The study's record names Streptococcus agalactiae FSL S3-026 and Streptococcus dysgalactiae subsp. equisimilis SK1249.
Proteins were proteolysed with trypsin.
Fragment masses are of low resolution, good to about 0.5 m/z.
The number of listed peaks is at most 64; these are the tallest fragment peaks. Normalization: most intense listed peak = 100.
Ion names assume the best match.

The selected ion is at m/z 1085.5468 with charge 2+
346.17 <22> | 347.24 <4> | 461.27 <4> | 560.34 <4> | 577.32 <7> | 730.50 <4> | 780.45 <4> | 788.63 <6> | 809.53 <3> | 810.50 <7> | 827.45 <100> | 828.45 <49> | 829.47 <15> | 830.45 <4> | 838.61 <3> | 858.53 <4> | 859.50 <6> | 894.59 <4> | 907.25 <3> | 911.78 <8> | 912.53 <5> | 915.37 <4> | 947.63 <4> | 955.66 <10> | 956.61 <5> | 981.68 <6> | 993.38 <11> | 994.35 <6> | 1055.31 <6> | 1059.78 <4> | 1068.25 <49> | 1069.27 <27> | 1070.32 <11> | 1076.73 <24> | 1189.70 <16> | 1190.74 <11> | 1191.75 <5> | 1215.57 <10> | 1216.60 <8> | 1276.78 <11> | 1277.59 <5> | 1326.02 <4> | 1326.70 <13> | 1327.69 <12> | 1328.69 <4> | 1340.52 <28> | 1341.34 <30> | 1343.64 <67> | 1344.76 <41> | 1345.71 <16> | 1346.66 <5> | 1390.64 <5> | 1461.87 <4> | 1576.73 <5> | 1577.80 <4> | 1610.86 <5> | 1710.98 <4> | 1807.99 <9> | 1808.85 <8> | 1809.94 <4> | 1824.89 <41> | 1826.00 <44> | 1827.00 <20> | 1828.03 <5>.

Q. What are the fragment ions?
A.
827.45 → y8
1343.64 → b12
828.45 → y8+i
1344.76 → b12+i
1076.73 → precursor-H2O^2
1189.70 → y11
1326.70 → b12-NH3
1327.69 → b12-NH3+i
993.38 → y18^2
1276.78 → y12
1190.74 → y11+i
955.66 → y9
1215.57 → b11
1216.60 → b11+i
911.78 → y17^2
577.32 → b5-H2O
810.50 → y8-NH3
788.63 → y15^2
956.61 → y9+i
1390.64 → y13
1277.59 → y12+i
1461.87 → y14
894.59 → b8
730.50 → y7
780.45 → b7
809.53 → y8-H2O

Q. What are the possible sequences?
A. NAYFVNANSPHKPGVVDANR [high]

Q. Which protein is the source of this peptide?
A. DUF2815 domain-containing protein (C4618_02535, A0A7Z6WI67, Streptococcus agalactiae), residues 100 to 119 (shared; other genes: 1).